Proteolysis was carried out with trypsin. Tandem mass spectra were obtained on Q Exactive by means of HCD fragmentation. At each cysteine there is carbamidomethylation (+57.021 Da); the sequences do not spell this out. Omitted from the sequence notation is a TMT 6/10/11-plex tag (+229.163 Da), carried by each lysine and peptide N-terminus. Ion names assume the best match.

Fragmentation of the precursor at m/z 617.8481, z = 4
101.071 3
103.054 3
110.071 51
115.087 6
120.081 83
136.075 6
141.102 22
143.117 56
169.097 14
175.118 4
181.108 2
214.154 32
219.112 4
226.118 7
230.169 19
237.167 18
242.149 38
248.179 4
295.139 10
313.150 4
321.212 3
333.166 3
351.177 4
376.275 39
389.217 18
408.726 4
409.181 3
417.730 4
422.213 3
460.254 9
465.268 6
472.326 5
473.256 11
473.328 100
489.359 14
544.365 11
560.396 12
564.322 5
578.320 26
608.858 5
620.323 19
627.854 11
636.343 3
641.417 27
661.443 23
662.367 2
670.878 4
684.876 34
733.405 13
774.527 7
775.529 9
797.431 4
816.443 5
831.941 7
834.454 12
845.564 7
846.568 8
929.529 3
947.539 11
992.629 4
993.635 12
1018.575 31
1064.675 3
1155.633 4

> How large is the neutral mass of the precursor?
2467.363 Da, i.e. (m/z − 1.00728) × 4.

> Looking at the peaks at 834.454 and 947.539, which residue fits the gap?
With a residue mass of 113.084, leucine or isoleucine (L/I) matches the gap of 113.085.

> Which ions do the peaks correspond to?
y1 at 376.275, y2 at 473.328, y2++ at 237.167, y3 at 544.365, y4 at 641.417, y4++ at 321.212, b2 at 473.256, b3 at 620.323, b4 at 733.405, b5 at 834.454, b6 at 947.539, b7 at 1018.575, b8 at 1155.633, b8++ at 578.320, b9++ at 627.854, b10++ at 684.876, b12++ at 797.431, b5-H2O at 816.443, b6-H2O at 929.529, b13-H2O++ at 831.941, internal-PA-CO at 141.102, internal-PA at 169.097, internal-PQ at 226.118, internal-PQS-H2O at 295.139, internal-PQS at 313.150, internal-HVN at 351.177, internal-AHVN at 422.213, Imm-Q at 101.071, Imm-H at 110.071, Imm-F at 120.081, whole tag at 230.169

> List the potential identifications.
1) NEFITLAHVNPQSFPAPK [99%]